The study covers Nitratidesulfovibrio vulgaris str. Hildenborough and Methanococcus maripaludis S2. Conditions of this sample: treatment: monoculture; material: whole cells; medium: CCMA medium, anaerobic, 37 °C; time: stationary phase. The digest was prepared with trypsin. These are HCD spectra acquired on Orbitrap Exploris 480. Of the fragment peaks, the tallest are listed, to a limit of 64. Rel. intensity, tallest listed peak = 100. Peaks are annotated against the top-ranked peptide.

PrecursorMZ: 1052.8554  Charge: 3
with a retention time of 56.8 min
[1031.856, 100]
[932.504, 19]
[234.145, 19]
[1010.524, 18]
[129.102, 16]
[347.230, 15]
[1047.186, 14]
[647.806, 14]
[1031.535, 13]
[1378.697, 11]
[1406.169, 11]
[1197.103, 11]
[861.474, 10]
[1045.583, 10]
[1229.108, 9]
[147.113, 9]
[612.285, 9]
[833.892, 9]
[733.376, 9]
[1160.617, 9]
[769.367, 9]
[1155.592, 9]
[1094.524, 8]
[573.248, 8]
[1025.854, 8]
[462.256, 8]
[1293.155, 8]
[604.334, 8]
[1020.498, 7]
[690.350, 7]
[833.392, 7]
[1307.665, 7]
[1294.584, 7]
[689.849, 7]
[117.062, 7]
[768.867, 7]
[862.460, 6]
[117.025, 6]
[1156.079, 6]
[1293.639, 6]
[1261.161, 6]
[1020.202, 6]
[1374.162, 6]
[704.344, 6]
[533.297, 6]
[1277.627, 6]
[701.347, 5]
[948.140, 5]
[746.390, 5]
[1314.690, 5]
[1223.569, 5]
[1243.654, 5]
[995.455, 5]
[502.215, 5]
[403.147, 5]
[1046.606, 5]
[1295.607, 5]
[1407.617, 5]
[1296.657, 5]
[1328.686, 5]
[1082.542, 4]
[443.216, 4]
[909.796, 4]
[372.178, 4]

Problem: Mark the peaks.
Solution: 147.11: y1 +K | 234.15: y2 +S | 347.23: y3 +L | 462.26: y4 +D | 533.30: y5 +A | 604.33: y6 +A | 733.38: y7 +E | 861.47: y8 +K | 932.50: y9 +A | 1045.58: y10 +I | 1160.62: y11 +D | 1307.67: y12 +M(+15.99) | 1378.70: y13 +A | 689.85: y13^2+ | 746.39: y14^2+ +I | 502.22: b5 | 573.25: b6 +A | 701.35: b7 +K | 995.46: b9 +M(+15.99)F | 1094.52: b10 +V | 1223.57: b11 +E | 612.29: b11^2+ | 1294.58: b12 +A | 647.81: b12^2+ | 704.34: b13^2+ +L | 768.87: b14^2+ +E | 833.39: b15^2+ +E | 129.10: y1-18 | 1243.65: y12-64 | 1314.69: y13-64 | 1047.19: parent-17^3+ | 372.18: internal LEE | 403.15: internal SEDA | 443.22: internal EALE | 690.35: y13^2+ 13C | 769.37: b14^2+ 13C | 833.89: b15^2+ 13C

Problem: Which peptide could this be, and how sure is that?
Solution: VSEDAAKM(+15.99)FVEALEEIAM(+15.99)DIAKEAADLSK
Assignment confidence: very high
Next best: none close

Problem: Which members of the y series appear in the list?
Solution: y1, y2, y3, y4, y5, y6, y7, y8, y9, y10, y11, y12, y13 and y14.

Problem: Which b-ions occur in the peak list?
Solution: b5, b6, b7, b9, b10, b11, b12, b13, b14 and b15.

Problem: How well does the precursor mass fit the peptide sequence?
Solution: Calculation gives m/z 1052.8491, hence an error of +6.0 ppm.

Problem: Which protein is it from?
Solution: Archaeal histone A (HMmA, Q6M085, Methanococcus maripaludis), residues 21 to 49.